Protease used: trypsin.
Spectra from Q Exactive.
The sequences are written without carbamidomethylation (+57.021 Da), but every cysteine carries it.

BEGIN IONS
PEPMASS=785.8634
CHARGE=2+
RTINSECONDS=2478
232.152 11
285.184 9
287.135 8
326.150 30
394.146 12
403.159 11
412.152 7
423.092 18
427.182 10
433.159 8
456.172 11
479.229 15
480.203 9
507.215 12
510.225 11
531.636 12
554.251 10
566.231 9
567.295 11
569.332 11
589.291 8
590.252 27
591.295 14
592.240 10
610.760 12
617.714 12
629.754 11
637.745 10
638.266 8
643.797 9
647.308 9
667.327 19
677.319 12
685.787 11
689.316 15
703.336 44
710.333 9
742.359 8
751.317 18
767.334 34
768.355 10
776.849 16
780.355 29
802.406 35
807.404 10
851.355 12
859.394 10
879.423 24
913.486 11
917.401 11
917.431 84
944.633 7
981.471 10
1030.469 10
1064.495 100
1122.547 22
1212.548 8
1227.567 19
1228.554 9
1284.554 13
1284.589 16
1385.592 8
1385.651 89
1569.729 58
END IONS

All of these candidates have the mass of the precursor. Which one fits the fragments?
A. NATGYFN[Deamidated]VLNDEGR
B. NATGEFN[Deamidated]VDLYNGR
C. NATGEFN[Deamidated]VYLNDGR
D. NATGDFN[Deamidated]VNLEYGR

Result: A, NATGYFN[Deamidated]VLNDEGR. For the b and y ions, the match counts are 11 for A, 4 for B, 4 for C and 4 for D.

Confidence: 99%
Fragment matches: {"b3": 287.135, "b4-H2O": 326.150, "b5": 507.215, "y5": 590.252, "y6": 703.336, "p-H2O++": 776.849, "y7": 802.406, "b8-NH3": 851.355, "y8": 917.431, "b9": 981.471, "y9": 1064.495, "y10": 1227.567, "y11": 1284.589, "y12": 1385.651}